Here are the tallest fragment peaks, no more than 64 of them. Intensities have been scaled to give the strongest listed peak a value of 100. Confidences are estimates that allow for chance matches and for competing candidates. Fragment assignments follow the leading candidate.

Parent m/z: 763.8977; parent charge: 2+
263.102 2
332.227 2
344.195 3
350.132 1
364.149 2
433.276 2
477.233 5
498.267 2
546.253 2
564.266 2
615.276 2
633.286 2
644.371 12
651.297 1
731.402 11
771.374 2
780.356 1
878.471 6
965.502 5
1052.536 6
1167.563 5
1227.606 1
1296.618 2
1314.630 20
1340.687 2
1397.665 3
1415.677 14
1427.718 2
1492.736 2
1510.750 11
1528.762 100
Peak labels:
771.374,y6
1227.606,y10
1340.687,y11
1427.718,y12
Candidate sequences: {"VSLSQQLTETQHR": 0.90}
Modifications: none
Molecular formula: C63H107N21O23
Organism: Homo sapiens
Neutral mass: 1525.781 Da

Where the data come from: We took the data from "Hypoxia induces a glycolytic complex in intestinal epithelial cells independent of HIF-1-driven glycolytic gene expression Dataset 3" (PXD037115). Organism of origin: Homo sapiens. Experimental condition: strain: Caco-2; material: cells. The sample was digested using trypsin. The spectra were recorded on Q Exactive. These are deconvoluted peaks, so an ion of higher charge, the precursor included, can appear at its 1+ m/z.